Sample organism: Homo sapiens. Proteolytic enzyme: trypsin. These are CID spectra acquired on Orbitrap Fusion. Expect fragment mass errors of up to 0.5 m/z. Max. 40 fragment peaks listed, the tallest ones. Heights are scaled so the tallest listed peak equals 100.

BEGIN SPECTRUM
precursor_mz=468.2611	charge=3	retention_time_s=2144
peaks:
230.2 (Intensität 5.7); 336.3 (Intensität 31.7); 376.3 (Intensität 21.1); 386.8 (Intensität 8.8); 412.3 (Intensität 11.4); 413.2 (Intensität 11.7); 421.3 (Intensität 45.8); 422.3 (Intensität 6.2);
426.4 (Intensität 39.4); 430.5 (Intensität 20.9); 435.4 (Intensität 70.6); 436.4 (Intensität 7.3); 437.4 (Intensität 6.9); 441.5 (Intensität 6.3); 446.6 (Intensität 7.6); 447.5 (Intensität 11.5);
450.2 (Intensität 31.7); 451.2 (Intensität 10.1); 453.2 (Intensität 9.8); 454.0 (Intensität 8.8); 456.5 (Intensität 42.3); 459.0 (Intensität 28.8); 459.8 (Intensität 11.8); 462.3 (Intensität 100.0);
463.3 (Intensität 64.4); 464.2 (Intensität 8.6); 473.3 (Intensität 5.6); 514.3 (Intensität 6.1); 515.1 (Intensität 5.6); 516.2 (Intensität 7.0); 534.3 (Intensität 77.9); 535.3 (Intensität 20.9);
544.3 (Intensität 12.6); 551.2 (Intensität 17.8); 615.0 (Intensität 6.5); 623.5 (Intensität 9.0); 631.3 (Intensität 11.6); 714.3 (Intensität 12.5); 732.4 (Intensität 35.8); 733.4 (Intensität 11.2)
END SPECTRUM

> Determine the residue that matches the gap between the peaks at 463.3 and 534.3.
Subtraction gives 71.0, which matches the residue mass of alanine (A) (71.0).

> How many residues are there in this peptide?
Length: 9 residues.

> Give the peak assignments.
y1 376.3 | y2 463.3 | y3 534.3 | y4^2 336.3 | y5^2 386.8 | y6^2 430.5 | b2 473.3 | b3 544.3 | b4 631.3 | b5 732.4 | b6^2 435.4 | b5-H2O 714.3 | b6-H2O^2 426.4 | precursor-H2O^3 462.3 | y2 iso1 464.2 | y3 iso1 535.3 | b5 iso1 733.4

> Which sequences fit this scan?
[+229.1629]-ENASTHASK[+229.1629] (99%)

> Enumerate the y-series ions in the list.
y1, y2, y3, y4, y5 and y6.